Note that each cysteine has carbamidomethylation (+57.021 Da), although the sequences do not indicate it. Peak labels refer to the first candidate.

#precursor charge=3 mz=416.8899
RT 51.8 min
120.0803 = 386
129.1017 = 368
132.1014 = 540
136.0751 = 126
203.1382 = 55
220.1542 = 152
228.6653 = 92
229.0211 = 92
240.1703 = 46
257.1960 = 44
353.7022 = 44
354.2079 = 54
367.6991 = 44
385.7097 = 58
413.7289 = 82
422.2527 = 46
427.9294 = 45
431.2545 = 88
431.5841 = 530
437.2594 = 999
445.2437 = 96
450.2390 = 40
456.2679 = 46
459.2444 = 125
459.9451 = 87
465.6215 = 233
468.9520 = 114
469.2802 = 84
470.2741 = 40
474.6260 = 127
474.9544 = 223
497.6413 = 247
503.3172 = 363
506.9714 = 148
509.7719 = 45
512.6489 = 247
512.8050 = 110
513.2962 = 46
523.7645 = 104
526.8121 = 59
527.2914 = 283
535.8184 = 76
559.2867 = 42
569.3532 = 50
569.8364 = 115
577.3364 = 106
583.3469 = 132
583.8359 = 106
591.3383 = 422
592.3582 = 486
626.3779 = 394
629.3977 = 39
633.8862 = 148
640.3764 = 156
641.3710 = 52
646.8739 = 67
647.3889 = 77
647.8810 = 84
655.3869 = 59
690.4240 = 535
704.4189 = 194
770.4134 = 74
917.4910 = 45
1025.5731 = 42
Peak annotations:
y1 +L	132.1014
y2 +A	203.1382
b5	641.3710
b6 +E	770.4134
b6(2+)	385.7097
b7(2+) +F	459.2444
b8(2+) +E	523.7645
b9(2+) +A	559.2867
b2-H2O(2+)	120.0803
b7-H2O(2+)	450.2390
First choice: KQRIDEFEAL, probability 90%
Chemical formula: C55H89N15O18 | Calculated mass: 1247.6510 Da | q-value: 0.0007 | Measured neutral mass: 1247.648 Da

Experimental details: The origin of the sample is Homo sapiens. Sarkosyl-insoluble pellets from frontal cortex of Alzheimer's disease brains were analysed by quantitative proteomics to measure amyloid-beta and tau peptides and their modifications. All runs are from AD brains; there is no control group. Peptides were generated by digestion with Lys-N. The measurements used Orbitrap Eclipse as the mass spectrometer and HCD for fragmentation.